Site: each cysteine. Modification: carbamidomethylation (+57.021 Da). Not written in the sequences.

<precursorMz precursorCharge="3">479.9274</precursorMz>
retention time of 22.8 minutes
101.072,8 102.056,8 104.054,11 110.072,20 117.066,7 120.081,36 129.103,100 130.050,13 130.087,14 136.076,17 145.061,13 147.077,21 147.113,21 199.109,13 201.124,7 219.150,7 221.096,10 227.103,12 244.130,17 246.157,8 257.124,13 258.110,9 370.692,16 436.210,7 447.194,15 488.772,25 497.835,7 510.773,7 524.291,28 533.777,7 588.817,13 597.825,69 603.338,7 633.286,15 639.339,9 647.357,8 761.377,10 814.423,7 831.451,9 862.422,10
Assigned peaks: 147.113 = y1 +K | 488.772 = y9(2+) | 524.291 = y10(2+) +A | 597.825 = y11(2+) +F | 647.357 = y12(2+) +V | 145.061 = b2 +SG | 244.130 = b3 +V | 129.103 = y1-H2O | 130.087 = y1-NH3 | 588.817 = y11-H2O(2+) | 117.066 = a2 | 110.072 = imm. H | 120.081 = imm. F
Candidate: SGVFAPRPSTGPHK 90%
Modified residues: none; Chemical formula: C64H100N20O18; Precursor error: +5.5 ppm; Cleavages seen: 5 of 13; Protein's organism: Nematostella vectensis; Measured neutral mass: 1436.760 Da; Termini: one end was not made by the enzyme

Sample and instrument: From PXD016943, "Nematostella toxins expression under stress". Source organism: Nematostella vectensis. Recorded for this sample: material: whole polyps (3 females pooled); strain: North Carolina population; treatment: control (20 °C, normal conditions). Digestion enzyme: trypsin. Instrument = Q Exactive; fragmentation = HCD.